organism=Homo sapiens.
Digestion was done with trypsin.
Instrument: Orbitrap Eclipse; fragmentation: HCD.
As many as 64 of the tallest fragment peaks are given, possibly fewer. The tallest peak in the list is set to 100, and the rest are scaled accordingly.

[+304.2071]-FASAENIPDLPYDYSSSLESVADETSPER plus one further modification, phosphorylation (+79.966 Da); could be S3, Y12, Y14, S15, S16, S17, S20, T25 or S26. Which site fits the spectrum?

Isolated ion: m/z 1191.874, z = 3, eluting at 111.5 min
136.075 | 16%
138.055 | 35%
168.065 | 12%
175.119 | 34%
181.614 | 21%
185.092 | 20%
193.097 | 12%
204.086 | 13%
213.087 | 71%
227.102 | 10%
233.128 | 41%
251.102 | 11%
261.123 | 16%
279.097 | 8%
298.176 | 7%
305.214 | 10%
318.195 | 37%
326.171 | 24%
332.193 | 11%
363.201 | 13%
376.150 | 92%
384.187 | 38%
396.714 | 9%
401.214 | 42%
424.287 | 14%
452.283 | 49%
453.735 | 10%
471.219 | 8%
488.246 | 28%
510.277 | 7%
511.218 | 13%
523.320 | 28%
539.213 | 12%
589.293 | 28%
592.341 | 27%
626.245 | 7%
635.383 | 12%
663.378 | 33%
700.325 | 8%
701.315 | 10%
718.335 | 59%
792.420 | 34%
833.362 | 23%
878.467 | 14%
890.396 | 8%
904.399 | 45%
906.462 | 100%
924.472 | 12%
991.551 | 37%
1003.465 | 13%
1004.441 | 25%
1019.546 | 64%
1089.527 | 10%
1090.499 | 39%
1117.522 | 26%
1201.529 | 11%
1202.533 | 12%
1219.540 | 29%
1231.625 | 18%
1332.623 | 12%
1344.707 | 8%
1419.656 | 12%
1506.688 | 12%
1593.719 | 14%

The modified residue is S3: [+304.2071]-FAS[+79.9663]AENIPDLPYDYSSSLESVADETSPER. Modification at S3 explains b5 at 890.396, b6 at 1004.441 and b7 at 1117.522; modification at Y12 does not. Placement on S3 fits b5 at 890.396, b6 at 1004.441 and b7 at 1117.522; placement on Y14 does not. Modification at S3 explains b6 at 1004.441, b7 at 1117.522 and y15 at 1593.719; modification at S15 does not.

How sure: 99%
Peak labels: 906.46 b6-H3PO4 | 376.15 internal-PYD | 213.09 internal-PD | 1019.55 b7-H3PO4 | 718.34 y6 | 452.28 b1 | 904.40 y8 | 401.21 y3 | 233.13 internal-PY-CO | 1090.50 y10 | 384.19 y3-NH3 | 792.42 b5-H3PO4 | 175.12 y1 | 663.38 b4-H3PO4 | 1219.54 y11 | 488.25 y4 | 523.32 b2 | 589.29 y5 | 592.34 b3-H3PO4 | 1117.52 b7 | 1004.44 b6 | 326.17 internal-IPD | 833.36 y7 | 185.09 internal-SP | 1231.63 b9-H3PO4 | 261.12 internal-PY | 136.08 Imm-Y | 1593.72 y15 | 424.29 a1 | 1003.47 y9 | 1332.62 y12 | 1419.66 y13 | 539.21 internal-PYDY | 1506.69 y14 | 1202.53 y11-H2O M+1 | 1201.53 y11-H2O | 251.10 internal-YS | 701.32 y6-NH3 | 305.21 cleaved tag | 1089.53 a7 | 227.10 internal-PE | 1344.71 b10-H3PO4 | 279.10 internal-YD | 471.22 y4-NH3 | 700.33 y6-H2O | 890.40 b5 | 626.25 internal-PYDYS